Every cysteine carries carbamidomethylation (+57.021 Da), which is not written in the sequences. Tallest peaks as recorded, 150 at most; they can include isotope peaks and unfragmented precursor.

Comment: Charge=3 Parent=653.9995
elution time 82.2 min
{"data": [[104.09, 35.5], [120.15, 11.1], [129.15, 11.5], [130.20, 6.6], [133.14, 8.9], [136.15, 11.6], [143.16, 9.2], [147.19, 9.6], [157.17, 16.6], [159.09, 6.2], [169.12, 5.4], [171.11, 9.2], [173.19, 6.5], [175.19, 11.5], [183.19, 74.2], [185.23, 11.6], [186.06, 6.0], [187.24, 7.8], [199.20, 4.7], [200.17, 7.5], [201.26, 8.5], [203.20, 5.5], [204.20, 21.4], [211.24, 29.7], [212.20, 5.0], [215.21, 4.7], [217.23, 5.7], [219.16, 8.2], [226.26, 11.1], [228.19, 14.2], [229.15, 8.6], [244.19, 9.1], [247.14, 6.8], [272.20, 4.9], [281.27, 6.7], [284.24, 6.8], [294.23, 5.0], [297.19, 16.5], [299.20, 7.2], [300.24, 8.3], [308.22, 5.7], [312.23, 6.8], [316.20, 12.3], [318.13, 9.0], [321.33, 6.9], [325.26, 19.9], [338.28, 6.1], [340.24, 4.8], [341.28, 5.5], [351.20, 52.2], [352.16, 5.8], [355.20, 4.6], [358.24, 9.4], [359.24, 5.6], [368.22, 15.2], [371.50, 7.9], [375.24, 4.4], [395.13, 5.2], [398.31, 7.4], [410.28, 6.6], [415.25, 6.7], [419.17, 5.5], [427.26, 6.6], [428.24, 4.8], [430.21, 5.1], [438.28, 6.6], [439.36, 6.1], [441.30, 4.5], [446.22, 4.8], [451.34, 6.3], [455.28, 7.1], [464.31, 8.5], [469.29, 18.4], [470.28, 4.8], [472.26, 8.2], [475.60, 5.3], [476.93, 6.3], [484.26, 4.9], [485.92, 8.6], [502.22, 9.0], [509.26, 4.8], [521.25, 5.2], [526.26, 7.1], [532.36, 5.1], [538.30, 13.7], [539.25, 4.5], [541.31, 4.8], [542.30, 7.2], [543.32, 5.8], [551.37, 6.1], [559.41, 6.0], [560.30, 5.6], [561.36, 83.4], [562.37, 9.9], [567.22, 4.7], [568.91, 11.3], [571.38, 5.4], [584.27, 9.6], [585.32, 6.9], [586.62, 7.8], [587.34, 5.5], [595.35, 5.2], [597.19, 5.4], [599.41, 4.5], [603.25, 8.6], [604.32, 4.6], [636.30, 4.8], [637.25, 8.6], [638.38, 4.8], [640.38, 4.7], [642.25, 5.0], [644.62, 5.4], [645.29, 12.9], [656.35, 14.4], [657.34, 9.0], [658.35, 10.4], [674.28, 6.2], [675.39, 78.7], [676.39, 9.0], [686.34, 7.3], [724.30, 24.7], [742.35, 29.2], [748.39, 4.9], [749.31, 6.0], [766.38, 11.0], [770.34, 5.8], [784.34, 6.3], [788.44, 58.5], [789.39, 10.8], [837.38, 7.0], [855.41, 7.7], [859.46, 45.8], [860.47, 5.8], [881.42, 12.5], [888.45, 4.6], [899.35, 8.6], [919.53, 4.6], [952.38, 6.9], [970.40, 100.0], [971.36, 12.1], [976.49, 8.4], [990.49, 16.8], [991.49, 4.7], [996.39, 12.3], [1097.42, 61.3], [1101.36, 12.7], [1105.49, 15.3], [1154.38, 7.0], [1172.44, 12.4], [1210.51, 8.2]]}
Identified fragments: 147.19 y1, 204.20 y2, 351.20 y3, 464.31 y4, 561.36 y5, 675.39 y6, 788.44 y7, 859.46 y8, 990.49 y9, 1105.49 y10, 169.12 b2, 297.19 b3, 368.22 b4, 469.29 b5, 526.26 b6, 742.35 b8, 855.41 b9, 970.40 b10, 485.92 b10 2+, 1172.44 b12, 129.15 y1-H2O, 658.35 y6-NH3, 509.26 b6-NH3, 637.25 b7-H2O, 724.30 b8-H2O, 104.09 imm(M), 120.15 imm(F), 352.16 y3 iso1, 470.28 b5 iso1, 562.37 y5 iso1, 676.39 y6 iso1, 789.39 y7 iso1, 860.47 y8 iso1, 971.36 b10 iso1, 991.49 y9 iso1
Peptide call: APQATGESLDMAINPIFGK - very strong, 98%
Mods: none | Elemental formula: C86H138N22O28S | Error: -0.3 ppm | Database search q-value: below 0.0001 | Source protein: Uncharacterized protein (SPN3US_0022, G5DEB5) | Position in protein: 538-556 | Protein's organism: Salmonella phage | Neutral mass: 1958.977 Da | Order not fixed by the main ion series: A1-P2, E7-S8

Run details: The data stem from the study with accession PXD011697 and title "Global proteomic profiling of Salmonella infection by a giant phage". In terms of species, the sample is from Salmonella phage SPN3US. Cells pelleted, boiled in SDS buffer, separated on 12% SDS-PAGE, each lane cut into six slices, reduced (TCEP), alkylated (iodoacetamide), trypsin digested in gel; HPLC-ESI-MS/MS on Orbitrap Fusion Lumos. Sample details: material: cells; medium: M9CA medium with glucose. The digesting enzyme was trypsin. The instrument used was Orbitrap Fusion Lumos. Expect fragment mass errors of up to 0.5 m/z.